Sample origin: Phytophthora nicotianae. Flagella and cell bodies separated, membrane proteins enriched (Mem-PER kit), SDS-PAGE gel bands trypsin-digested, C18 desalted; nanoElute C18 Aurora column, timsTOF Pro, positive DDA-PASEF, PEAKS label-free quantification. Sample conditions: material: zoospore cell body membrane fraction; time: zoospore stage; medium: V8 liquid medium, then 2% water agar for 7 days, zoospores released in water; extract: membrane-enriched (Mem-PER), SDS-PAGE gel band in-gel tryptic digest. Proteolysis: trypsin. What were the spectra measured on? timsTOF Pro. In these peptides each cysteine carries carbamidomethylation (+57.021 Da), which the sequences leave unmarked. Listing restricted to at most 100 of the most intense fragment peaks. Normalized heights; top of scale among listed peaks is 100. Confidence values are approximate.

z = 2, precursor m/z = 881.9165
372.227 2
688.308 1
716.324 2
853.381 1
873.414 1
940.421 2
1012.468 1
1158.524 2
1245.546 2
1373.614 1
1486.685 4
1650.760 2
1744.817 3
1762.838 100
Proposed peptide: LYIQSFASHDNDPQK
Match probability: 0.90
Chemical formula: C78H115N21O26
Precursor error: -7.8 ppm
Matched intensity: 94%
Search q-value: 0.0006
Neutral mass: 1761.818 Da
Order not fixed by the main ion series: L1-Y2, F6-A7, D10-D12, P13-K15
Ions assigned: 372.227 -> y(3); 716.324 -> y(6); 853.381 -> y(7); 940.421 -> y(8); 1158.524 -> y(10); 1245.546 -> y(11); 1373.614 -> y(12); 1486.685 -> y(13); 873.414 -> precursor-NH3^2; 1762.838 -> precursor